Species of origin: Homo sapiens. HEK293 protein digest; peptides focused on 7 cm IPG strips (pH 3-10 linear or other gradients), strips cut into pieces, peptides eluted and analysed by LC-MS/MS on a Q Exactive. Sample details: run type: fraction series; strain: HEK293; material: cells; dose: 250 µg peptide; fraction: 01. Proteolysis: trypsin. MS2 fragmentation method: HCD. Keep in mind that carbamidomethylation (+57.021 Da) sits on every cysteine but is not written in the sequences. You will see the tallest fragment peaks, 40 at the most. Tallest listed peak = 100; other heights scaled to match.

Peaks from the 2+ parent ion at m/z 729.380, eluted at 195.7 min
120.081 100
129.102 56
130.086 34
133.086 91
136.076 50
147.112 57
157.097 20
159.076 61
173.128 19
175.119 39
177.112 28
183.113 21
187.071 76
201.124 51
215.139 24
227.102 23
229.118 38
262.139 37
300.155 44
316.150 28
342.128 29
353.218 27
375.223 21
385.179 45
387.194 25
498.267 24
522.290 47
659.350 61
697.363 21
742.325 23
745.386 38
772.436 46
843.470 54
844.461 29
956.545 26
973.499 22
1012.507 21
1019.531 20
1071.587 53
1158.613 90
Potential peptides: {"DALSDLALHFLN[Deamidated]K": "99%"}
Elemental formula: C66H104N16O21
Monoisotopic mass: 1456.7562 Da
Explained intensity: 61%
Measured neutral mass: 1456.745 Da
Residues whose order the peaks leave open: D1-A2, D5-L6
Assigned peaks: 147.112: y1 +K, 262.139: y2 +N[Deamidated], 375.223: y3 +L, 522.290: y4 +F, 659.350: y5 +H, 772.436: y6 +L, 843.470: y7 +A, 1071.587: y9 +DL, 1158.613: y10 +S, 187.071: b2 +DA, 300.155: b3 +L, 129.102: y1-H2O, 130.086: y1-NH3, 159.076: a2, 173.128: internal LS-CO, 183.113: internal LS-H2O, 201.124: internal LS, 229.118: internal DL, 316.150: internal LSD, 120.081: immonium F